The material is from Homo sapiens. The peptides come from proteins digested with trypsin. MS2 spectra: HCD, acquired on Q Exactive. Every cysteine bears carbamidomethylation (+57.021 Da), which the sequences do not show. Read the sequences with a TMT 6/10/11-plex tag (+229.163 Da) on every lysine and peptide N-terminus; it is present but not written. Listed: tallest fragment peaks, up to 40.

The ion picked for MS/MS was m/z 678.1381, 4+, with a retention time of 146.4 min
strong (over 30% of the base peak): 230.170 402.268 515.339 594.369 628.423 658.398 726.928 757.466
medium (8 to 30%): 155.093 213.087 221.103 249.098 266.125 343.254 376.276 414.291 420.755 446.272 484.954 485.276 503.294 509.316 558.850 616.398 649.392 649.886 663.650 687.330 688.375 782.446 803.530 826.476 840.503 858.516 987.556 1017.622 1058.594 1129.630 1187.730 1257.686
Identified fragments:
- y1 +K, 376.276
- y5, 803.530
- y5++, 402.268
- y7 +VD, 1017.622
- y7++, 509.316
- y8++ +V, 558.850
- y9 +A, 1187.730
- y9++, 594.369
- y10++ +Q, 658.398
- y11++ +H, 726.928
- y11+++, 484.954
- y13++ +AQ, 826.476
- b1 +L, 343.254
- b2 +A, 414.291
- b3 +T, 515.339
- b4 +L, 628.423
- b5 +E, 757.466
- b6 +T, 858.516
- b7 +E, 987.556
- b8 +A, 1058.594
- b9 +A, 1129.630
- b10 +Q, 1257.686
- y3-NH3, 616.398
- y10-H2O++, 649.392
- y10-NH3++, 649.886
- y12-NH3++, 782.446
- b6-H2O, 840.503
- internal QH, 266.125
- whole tag, 230.170
Proposed sequence: LATLETEAAQHQAVVDGLTRK 0.99
Modified residues: only the fixed ones; Intensity explained: 84%; Bonds covered: 16 of 20; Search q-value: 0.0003; Taxon: Homo sapiens